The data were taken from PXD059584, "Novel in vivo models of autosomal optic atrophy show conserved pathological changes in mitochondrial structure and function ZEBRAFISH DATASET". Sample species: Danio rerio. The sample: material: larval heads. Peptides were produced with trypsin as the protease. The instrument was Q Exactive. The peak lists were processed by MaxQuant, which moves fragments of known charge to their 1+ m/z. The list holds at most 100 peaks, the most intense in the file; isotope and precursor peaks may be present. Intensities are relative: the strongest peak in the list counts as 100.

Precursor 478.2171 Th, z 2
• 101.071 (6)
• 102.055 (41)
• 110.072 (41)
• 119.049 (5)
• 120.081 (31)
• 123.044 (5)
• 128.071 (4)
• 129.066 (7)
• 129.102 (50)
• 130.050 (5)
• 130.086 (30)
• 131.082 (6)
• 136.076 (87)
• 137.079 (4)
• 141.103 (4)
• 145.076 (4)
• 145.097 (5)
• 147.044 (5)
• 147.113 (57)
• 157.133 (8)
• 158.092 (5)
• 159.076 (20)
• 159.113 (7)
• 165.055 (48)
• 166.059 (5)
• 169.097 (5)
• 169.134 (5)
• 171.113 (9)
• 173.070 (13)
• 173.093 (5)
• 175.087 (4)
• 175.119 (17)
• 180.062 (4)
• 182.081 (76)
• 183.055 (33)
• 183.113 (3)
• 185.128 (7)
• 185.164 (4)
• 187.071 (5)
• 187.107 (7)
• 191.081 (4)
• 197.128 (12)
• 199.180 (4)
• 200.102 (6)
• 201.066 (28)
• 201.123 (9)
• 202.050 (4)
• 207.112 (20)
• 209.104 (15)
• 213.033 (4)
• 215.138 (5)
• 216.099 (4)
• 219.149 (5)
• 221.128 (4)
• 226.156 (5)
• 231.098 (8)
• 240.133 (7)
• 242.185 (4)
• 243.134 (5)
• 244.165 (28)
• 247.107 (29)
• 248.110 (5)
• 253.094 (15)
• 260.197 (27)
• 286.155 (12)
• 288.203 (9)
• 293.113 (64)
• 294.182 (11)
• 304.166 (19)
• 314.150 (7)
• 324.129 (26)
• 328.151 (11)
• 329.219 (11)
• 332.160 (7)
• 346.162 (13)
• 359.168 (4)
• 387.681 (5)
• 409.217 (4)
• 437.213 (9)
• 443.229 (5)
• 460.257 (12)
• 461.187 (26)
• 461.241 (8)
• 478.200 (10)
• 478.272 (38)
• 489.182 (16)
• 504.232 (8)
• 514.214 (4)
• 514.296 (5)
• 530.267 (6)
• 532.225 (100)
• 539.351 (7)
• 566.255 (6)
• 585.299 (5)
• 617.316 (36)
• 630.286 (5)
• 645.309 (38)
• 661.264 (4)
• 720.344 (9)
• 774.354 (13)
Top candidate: AHHDAIEY
Match probability: 0.95
Other contenders: none in contention
Calculated mass: 954.4195 Da | Intensity explained: 42% | Specificity: one end was not made by the enzyme | Order not shown by the fragments: A1-H2
Ion assignments: 102.06 (E immonium), 110.07 (H immonium), 136.08 (Y immonium), 137.08 (Y immonium iso1), 182.08 (y1), 209.10 (b2), 231.10 (b4^2), 293.11 (y2-18), 314.15 (b6-18^2), 324.13 (internal HDA), 328.15 (b3-18), 346.16 (b3), 387.68 (b7^2), 437.21 (internal HDAI), 461.19 (b4), 504.23 (a5), 514.21 (b5-18), 532.23 (b5), 617.32 (a6), 645.31 (b6), 774.35 (b7)